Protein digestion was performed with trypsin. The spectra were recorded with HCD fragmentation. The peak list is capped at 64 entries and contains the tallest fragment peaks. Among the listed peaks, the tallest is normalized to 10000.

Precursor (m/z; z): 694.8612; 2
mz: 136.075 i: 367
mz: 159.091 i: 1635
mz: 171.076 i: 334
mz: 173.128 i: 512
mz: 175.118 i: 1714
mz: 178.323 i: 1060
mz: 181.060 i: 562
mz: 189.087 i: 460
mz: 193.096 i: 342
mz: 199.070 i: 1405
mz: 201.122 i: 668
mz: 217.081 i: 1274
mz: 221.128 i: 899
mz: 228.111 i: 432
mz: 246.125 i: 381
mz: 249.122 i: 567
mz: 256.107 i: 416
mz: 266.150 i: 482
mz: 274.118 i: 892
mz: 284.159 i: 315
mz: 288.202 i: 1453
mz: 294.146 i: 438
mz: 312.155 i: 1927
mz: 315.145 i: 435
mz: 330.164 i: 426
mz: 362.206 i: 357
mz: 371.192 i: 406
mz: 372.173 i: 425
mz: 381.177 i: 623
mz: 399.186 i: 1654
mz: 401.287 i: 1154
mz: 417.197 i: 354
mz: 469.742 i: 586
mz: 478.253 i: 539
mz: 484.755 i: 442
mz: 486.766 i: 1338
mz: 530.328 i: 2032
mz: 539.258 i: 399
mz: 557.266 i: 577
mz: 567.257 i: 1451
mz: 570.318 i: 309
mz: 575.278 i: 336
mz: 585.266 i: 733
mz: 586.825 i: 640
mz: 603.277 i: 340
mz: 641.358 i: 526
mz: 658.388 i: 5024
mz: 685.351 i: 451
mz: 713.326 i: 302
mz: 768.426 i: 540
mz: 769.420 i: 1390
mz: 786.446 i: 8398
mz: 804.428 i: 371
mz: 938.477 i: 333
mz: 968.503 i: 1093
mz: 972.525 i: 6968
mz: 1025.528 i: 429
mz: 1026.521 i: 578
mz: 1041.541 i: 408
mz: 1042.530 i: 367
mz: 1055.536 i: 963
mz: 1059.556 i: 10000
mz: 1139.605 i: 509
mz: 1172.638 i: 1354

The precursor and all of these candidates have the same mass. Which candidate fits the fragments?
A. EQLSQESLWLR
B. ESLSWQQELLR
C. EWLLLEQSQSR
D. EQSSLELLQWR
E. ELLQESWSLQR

Option B.

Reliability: 99%
Peaks accounted for:
159.091	W immonium
173.128	internal SL-28
175.118	y1
189.087	a2
199.070	b2-18
201.122	internal SL
217.081	b2
246.125	internal SW-28
256.107	internal SW-18
274.118	internal SW
288.202	y2
312.155	b3-18
315.145	internal WQ
330.164	b3
371.192	internal QEL
399.186	b4-18
401.287	y3
417.197	b4
478.253	y7-17^2
486.766	y7^2
530.328	y4
575.278	a5
585.266	b5-18
586.825	y9^2
603.277	b5
641.358	y5-17
658.388	y5
713.326	b6-18
769.420	y6-17
786.446	y6
972.525	y7
1041.541	y8-18
1042.530	y8-17
1059.556	y8
1172.638	y9